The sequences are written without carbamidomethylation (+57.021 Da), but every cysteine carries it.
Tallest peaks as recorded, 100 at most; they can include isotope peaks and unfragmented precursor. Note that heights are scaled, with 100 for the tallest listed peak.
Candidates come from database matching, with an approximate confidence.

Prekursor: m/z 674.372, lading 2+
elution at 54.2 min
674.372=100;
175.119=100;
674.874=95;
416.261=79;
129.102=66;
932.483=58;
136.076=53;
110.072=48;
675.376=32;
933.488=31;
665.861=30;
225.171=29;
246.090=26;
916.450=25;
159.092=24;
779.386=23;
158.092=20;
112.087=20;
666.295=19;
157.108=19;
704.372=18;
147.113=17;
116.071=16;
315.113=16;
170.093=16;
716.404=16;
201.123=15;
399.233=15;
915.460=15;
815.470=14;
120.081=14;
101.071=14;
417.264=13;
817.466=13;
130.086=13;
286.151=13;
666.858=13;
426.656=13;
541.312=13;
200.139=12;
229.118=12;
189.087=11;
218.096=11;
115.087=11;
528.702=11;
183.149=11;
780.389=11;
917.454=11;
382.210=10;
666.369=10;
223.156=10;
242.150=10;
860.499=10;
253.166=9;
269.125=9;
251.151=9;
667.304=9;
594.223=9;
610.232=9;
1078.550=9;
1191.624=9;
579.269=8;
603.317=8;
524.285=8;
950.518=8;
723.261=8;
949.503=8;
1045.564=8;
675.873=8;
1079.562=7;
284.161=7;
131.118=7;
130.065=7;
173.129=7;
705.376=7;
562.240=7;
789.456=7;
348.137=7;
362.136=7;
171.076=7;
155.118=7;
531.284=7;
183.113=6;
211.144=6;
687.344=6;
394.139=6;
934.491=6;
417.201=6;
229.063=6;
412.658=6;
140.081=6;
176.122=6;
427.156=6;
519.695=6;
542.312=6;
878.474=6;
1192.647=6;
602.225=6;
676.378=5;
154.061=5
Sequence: RLEAAYLDLQR 99%
Formula: C59H98N18O18
Explained intensity: 53%
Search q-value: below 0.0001
Peak labels:
101.071 imm Q
112.087 imm R-NH3
136.076 imm Y
157.108 y(1)-H2O
158.092 y(1)-NH3
175.119 y(1)
176.122 y(1) 13C
253.166 b(2)-NH3
286.151 y(2)-NH3
382.210 b(3)-NH3
399.233 b(3)
416.261 y(3)
417.264 y(3) 13C
524.285 b(5)-NH3
531.284 y(4)
541.312 b(5)
542.312 b(5) 13C
665.861 prec-NH3²⁺
666.369 prec-NH3²⁺ 13C
674.372 prec²⁺
674.874 prec²⁺ 13C
675.376 prec²⁺ 13C2
675.873 prec²⁺ 13C3
676.378 a(6)
687.344 b(6)-NH3
704.372 b(6)
705.376 b(6) 13C
878.474 y(7)
915.460 b(8)-NH3
932.483 b(8)
933.488 b(8) 13C
934.491 b(8) 13C2
949.503 y(8)
1045.564 b(9)
1078.550 y(9)
1079.562 y(9) 13C
1191.624 y(10)

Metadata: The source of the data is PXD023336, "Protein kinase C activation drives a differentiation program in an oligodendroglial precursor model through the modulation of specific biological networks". Sample species: Homo sapiens. The sample: strain: MO3.13 oligodendroglial cell line; material: cells; treatment: untreated control; medium: DMEM high glucose with 10% FBS. The proteins underwent trypsin digestion. Tandem mass spectra were obtained on Q Exactive by means of HCD fragmentation.